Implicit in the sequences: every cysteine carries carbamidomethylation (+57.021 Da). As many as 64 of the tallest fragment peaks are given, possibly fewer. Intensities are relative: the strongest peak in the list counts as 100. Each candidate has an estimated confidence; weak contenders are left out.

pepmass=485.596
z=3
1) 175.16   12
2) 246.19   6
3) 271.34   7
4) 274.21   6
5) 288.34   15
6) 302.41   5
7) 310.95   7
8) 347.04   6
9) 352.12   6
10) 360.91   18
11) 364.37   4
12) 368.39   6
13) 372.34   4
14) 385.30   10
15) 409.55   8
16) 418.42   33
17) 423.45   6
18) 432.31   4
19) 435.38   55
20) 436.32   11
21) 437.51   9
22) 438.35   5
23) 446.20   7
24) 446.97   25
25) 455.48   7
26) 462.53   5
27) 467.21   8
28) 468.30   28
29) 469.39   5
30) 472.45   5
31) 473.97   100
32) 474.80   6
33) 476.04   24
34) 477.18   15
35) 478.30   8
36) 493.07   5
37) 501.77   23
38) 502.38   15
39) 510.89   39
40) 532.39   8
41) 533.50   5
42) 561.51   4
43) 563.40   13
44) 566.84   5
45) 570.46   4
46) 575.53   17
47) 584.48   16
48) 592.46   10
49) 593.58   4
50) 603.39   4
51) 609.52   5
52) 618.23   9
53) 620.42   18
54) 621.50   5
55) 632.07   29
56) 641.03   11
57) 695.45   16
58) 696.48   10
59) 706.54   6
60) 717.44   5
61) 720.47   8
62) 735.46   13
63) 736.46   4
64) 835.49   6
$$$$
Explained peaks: 175.16 y1 +R, 288.34 y2 +L, 435.38 y3 +F, 563.40 y4 +Q, 620.42 y5 +G, 735.46 y6 +D, 368.39 y6++, 432.31 y7++ +Q, 364.37 b3 +IHI, 592.46 b5 +LD, 720.47 b6 +Q, 360.91 b6++, 835.49 b7 +D, 418.42 b7++, 446.97 b8++ +G, 510.89 b9++ +Q, 584.48 b10++ +F, 641.03 b11++ +L, 717.44 y6-H2O, 501.77 b9-H2O++, 575.53 b10-H2O++, 632.07 b11-H2O++, 436.32 y3 isotope, 593.58 b5 isotope, 621.50 y5 isotope, 736.46 y6 isotope
Best hit: IHILDQDGQFLR - more likely than not / IHIIDQDGQFLR - less likely
Measured neutral mass: 1453.766 Da

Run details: Organism(s): Magallana gigas. The proteins underwent trypsin digestion. Low-resolution MS/MS; allow 0.5 m/z on fragment masses.